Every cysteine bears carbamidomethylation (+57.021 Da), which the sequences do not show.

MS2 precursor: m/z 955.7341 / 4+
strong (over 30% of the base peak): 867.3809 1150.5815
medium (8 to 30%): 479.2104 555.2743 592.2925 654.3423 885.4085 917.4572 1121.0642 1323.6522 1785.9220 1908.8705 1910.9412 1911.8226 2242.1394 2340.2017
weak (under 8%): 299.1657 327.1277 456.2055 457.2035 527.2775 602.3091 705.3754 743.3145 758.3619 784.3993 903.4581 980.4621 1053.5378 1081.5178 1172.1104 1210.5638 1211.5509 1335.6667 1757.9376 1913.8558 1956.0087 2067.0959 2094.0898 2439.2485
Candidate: KKCLGELICTLNAANVPAGTEVVCAPPTAYIDFAR (60%)
Peaks accounted for: 784.3993: y6, 1053.5378: y9, 527.2775: y9(2+), 1150.5815: y10, 602.3091: b10(2+), 1785.9220: b16, 1121.0642: b21(2+), 2340.2017: b22, 2439.2485: b23, 1335.6667: b25(2+), 2094.0898: b20-18, 1757.9376: a16, 456.2055: int PAGTE, 555.2743: int PAGTEV

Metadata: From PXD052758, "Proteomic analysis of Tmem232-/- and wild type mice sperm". The sample was taken from Mus musculus. The sample: material: sperm from caudal epididymis; time: 8 weeks old; multiplexed genotypes: Tmem232 knockout and wild type. The proteins underwent trypsin digestion. Instrument used: timsTOF Pro. Charge deconvolution was applied to those fragments whose charge was readable.